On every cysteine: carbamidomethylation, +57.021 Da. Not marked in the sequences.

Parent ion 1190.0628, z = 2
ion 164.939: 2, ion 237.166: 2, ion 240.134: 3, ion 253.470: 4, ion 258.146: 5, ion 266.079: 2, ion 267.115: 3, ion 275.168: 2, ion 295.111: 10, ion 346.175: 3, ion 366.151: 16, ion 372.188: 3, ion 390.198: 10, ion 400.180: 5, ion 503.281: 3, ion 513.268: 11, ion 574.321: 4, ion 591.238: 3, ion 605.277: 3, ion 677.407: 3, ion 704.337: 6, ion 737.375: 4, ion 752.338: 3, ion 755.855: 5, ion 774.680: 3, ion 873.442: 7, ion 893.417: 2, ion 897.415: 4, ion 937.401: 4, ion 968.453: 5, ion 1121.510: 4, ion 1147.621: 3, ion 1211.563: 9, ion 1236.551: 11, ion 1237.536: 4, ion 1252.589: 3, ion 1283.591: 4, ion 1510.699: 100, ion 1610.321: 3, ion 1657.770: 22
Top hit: YMAVGSLFPMASGVACYAIDQK
Posterior probability: 0.99
Alternatives: nothing close
Modified residues: only the fixed ones
Matched intensity: 70%
Bonds covered: 12 of 21
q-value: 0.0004
Order not fixed by the main ion series: Y1-M2, V4-L7, P9-A11, S12-V14, Q21-K22
Peak identities:
m/z 275.168: y2
m/z 390.198: y3
m/z 503.281: y4
m/z 574.321: y5
m/z 737.375: y6
m/z 897.415: y7
m/z 968.453: y8
m/z 1211.563: y11
m/z 1510.699: y14
m/z 755.855: y14^2
m/z 1657.770: y15
m/z 295.111: b2
m/z 366.151: b3
m/z 258.146: y2-NH3
m/z 372.188: y3-H2O
m/z 704.337: b7-H2O
m/z 267.115: a2

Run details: Source organism: Nematostella vectensis. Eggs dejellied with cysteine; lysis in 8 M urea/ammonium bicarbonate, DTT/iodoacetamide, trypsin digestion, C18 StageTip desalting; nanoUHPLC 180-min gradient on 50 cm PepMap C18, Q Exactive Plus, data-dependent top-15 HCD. Protease used: trypsin. The peak lists were processed by MaxQuant, which moves fragments of known charge to their 1+ m/z.